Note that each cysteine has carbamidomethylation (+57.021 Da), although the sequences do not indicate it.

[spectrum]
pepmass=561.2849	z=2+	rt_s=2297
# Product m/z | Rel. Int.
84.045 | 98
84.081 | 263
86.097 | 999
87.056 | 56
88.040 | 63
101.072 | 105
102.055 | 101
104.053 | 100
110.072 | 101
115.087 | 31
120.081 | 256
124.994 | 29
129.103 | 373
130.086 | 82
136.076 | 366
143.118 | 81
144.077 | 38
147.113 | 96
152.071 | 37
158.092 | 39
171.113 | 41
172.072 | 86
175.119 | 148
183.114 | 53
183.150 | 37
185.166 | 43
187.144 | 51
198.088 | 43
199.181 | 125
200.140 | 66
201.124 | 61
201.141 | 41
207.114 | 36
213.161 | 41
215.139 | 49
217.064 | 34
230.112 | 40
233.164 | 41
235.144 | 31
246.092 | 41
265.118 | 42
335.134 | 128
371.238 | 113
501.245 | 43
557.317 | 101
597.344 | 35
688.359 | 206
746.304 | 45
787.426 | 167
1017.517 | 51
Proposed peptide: NGYVMWPVR - 0.99
Modified residues: none
Chemical formula: C52H76N14O12S
Calculated mass: 1120.5488 Da
Error: +5.8 ppm
Explained intensity: 29%
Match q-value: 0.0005
Protein: Glutamate--tRNA ligase (gltX, B0MJ99)
Position in protein: 422-430
Species: Anaerostipes caccae
Order taken from the database: N1-G2, P7-V8
Assigned peaks: 87.056 a1, 104.053 Imm-M, 136.076 Imm-Y, 144.077 a2, 158.092 y1-NH3, 172.072 b2, 175.119 y1, 335.134 b3, 371.238 y3, 557.317 y4, 688.359 y5, 787.426 y6

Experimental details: The study's record names Anaerostipes caccae and Pseudoramibacter alactolyticus. Experimental condition: material: cells; time: mid-exponential phase. The peptides come from proteins digested with trypsin. Which instrument and fragmentation? Q Exactive and HCD.